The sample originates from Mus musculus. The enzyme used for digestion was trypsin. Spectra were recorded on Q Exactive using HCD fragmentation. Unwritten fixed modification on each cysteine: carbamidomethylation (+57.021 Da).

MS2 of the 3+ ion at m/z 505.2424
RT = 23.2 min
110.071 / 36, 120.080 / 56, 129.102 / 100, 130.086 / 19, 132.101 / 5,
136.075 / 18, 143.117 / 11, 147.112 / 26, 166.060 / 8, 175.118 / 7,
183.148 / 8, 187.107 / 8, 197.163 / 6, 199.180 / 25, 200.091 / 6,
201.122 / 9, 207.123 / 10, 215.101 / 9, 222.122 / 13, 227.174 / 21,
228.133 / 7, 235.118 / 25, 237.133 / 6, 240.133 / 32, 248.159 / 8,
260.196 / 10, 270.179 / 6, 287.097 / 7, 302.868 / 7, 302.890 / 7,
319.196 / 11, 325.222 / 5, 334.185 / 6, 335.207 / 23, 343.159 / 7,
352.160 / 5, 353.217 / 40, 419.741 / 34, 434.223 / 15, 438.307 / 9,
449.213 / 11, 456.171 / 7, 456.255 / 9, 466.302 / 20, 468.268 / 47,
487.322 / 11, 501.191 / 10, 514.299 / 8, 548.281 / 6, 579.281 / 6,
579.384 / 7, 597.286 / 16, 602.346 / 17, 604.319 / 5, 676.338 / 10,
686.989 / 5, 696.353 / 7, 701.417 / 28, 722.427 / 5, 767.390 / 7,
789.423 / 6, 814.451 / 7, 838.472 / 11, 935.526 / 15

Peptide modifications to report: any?
Reportable modification: yes; deamidation on N11.

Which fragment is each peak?
147.11 y1 +K; 248.16 y2 +T; 319.20 y3 +A; 434.22 y4 +N(deam); 597.29 y5 +Y; 696.35 y6 +V; 767.39 y7 +A; 215.10 b2 +VD; 501.19 b5 +GND; 129.10 y1-H2O; 130.09 y1-NH3; 187.11 a2; 287.10 internal-DGN; 120.08 F immonium; 136.08 Y immonium

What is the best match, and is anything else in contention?
VDGNDVFAVYN(deam)ATK
Estimated confidence: almost certain
Other candidates: -

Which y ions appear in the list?
y1, y2, y3, y4, y5, y6 and y7.

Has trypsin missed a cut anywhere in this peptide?
None were missed.

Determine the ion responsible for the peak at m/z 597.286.
Ion: y5. m/z: 597.286. Corresponds to the last 5 residues (YNATK), charge 1+.